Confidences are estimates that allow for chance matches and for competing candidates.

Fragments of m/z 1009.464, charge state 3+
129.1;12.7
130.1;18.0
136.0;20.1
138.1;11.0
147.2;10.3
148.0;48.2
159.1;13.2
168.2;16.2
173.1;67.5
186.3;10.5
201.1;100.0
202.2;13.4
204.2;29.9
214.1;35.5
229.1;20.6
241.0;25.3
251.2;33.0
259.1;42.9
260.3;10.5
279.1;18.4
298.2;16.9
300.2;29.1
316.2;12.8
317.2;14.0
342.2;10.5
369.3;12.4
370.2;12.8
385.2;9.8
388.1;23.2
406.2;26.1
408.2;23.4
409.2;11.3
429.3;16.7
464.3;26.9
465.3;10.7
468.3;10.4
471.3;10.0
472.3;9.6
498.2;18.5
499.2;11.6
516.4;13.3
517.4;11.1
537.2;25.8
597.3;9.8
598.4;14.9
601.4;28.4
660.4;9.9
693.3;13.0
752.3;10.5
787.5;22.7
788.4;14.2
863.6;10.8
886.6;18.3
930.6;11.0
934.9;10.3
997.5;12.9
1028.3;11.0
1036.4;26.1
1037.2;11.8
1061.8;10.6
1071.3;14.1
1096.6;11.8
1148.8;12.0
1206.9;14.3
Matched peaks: no ion series assigned
Interpretation: no reliable match
Precursor neutral mass: 3025.370 Da

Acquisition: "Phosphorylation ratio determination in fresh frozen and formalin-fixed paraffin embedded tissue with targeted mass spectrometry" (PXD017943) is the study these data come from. The analysed material came from Homo sapiens. Experimental condition: material: fresh frozen brain tissue; clinical group: normal brain. MS used: Orbitrap Fusion Lumos. Fragments were measured at unit resolution, so match them within 0.5 m/z.